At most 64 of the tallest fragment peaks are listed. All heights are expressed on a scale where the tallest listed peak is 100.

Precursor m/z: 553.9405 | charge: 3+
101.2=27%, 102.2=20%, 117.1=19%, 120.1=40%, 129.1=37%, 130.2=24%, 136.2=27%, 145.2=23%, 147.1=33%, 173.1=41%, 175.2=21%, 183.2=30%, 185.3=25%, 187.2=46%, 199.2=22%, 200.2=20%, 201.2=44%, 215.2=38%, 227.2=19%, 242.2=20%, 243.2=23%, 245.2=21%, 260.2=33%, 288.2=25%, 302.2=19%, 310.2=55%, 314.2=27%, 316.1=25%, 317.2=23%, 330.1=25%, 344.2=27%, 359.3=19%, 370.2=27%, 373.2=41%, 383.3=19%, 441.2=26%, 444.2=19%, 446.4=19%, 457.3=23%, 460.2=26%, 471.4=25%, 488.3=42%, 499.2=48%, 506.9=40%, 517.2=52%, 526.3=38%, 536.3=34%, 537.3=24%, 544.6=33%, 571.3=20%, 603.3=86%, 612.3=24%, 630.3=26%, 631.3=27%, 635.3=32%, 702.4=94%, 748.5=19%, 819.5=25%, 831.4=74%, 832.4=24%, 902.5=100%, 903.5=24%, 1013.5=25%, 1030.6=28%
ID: GSGDEAIQAEVDDILK
Chance of being right: 99%
Alternatives: nothing close
Modifications: none
Precursor error: -0.1 ppm
Matched intensity: 48%
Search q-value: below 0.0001
Observed mass: 1658.800 Da
Peak assignments: a2 at 117.1; y1-H2O at 129.1; b2 at 145.2; y1 at 147.1; y3^2+ at 187.2; y2-H2O at 242.2; y2-NH3 at 243.2; y2 at 260.2; y5^2+ at 302.2; y3 at 373.2; y4 at 488.3; b6-H2O at 499.2; b6 at 517.2; y5 at 603.3; b7-H2O at 612.3; b7 at 630.3; b13-H2O^2+ at 635.3; y6 at 702.4; b15-H2O^2+ at 748.5; y7 at 831.4; y7 iso1 at 832.4; y8 at 902.5; y8 iso1 at 903.5; y9-NH3 at 1013.5; y9 at 1030.6

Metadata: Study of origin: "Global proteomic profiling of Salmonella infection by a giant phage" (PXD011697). Sample from Salmonella phage SPN3US. Experimental condition: material: cells; medium: M9CA medium with glucose. The digest was prepared with trypsin. The instrument used was Orbitrap Fusion Lumos. Fragments were measured at unit resolution, so match them within 0.5 m/z.